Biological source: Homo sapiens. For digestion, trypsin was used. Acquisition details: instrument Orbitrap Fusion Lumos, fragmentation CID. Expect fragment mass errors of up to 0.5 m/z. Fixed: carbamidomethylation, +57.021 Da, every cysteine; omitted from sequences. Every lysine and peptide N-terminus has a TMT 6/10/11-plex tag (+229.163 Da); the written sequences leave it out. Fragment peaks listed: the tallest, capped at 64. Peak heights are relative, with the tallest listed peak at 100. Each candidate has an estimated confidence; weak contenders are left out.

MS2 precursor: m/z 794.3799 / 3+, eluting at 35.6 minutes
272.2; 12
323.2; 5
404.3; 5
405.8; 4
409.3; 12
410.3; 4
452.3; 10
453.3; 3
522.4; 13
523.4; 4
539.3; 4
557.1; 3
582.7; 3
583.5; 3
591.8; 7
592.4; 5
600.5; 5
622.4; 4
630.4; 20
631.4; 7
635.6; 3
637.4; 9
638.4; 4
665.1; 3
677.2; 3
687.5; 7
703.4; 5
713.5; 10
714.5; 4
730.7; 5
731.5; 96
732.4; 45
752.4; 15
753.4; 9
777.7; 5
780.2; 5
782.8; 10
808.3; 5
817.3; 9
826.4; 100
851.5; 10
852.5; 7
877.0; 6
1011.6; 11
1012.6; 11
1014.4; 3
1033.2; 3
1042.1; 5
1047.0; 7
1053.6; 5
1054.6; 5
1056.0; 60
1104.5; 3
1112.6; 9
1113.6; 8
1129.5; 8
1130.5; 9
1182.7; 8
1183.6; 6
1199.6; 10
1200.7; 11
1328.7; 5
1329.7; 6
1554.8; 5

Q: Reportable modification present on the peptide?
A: None to report.

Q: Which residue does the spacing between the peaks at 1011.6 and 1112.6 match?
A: A difference of 101.0 is observed; it matches threonine (T), residue mass 101.0.

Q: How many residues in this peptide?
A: It has 19 residues.

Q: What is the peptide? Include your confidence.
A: SSPETPPQESTCVDDIHPR - 0.99

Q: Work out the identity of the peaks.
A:
272.2 y2 +PR
409.3 y3 +H
522.4 y4 +I
637.4 y5 +D
752.4 y6 +D
851.5 y7 +V
1011.6 y8 +C
1112.6 y9 +T
557.1 y9(2+)
1199.6 y10 +S
600.5 y10(2+)
1328.7 y11 +E
665.1 y11(2+)
777.7 y13(2+) +PQ
826.4 y14(2+) +P
1033.2 y18(2+)
404.3 b2 +SS
630.4 b4 +PE
731.5 b5 +T
1053.6 b8 +PPQ
1182.7 b9 +E
635.6 b10(2+) +S
1056.0 b17(2+)
713.5 b5-H2O
703.4 a5
410.3 y3 M+1
523.4 y4 M+1
631.4 b4 M+1
638.4 y5 M+1
714.5 b5-H2O M+1
732.4 b5 M+1
753.4 y6 M+1
1113.6 y9 M+1
1183.6 b9 M+1